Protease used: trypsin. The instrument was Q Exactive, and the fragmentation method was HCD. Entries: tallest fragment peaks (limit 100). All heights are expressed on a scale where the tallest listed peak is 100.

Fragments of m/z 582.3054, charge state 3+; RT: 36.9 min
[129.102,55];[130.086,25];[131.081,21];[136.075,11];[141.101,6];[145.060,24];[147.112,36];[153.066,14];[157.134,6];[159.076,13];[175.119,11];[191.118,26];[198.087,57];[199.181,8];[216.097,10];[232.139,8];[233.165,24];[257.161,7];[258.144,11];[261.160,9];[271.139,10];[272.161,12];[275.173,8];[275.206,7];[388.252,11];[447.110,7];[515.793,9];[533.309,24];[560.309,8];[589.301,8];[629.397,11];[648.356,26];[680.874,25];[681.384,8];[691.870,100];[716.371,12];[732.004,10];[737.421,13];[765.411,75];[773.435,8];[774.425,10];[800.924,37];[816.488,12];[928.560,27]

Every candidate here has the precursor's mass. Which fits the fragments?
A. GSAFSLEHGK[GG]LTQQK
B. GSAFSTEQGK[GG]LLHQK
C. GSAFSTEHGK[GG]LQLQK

Candidate C. The number of matched b and y ions is 8 for A, 9 for B and 12 for C.

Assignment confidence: 99%
Annotated peaks:
y1: 147.112
y2: 275.173
y3: 388.252
y5: 629.397
y7: 928.560
y8++: 533.309
y10++: 648.356
y11++: 691.870
y12++: 765.411
y13++: 800.924
b2: 145.060
b3: 216.097
y1-H2O: 129.102
y1-NH3: 130.086
y2-H2O: 257.161
y2-NH3: 258.144
b3-H2O: 198.087
int SA-CO: 131.081
int SA: 159.076